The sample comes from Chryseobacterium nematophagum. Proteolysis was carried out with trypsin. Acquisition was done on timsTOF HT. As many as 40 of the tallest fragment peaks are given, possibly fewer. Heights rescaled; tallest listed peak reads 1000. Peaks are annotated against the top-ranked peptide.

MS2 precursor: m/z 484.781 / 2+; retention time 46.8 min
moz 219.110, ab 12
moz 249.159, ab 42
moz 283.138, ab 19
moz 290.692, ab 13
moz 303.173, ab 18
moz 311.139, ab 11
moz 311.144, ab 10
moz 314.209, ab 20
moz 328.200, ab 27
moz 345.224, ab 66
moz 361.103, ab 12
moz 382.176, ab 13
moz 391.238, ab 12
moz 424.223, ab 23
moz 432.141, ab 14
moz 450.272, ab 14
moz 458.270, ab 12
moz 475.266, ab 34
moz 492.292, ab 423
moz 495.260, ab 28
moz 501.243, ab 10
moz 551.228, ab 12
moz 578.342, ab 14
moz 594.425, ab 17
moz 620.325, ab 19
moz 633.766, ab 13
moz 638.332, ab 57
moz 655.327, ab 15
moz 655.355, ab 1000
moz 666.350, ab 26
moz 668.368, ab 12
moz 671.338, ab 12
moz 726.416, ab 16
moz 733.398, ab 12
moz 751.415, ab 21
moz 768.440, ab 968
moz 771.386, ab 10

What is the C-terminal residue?
Arginine [R].

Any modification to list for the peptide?
No reportable modification.

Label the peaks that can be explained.
int. YF at 311.14; b3 at 314.21; y3-NH3 at 328.20; y3 at 345.22; int. YFA at 382.18; int. LYF at 424.22; y4-NH3 at 475.27; y4 at 492.29; int. LYFA at 495.26; y5-NH3 at 638.33; y5 at 655.36; y6-NH3 at 751.42; y6 at 768.44

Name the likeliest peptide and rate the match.
SLLYFAVR
Confidence: almost certain

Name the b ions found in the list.
b3.

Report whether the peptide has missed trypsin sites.
None were missed.

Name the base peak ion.
Assignment for m/z 655.355: y5, i.e. the last 5 residues (YFAVR), charge 1+.

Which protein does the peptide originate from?
T9SS C-terminal target domain-containing protein (D1631_14270, A0A3M7TIT4), residues 198 to 205; number of other genes with the same peptide: 2.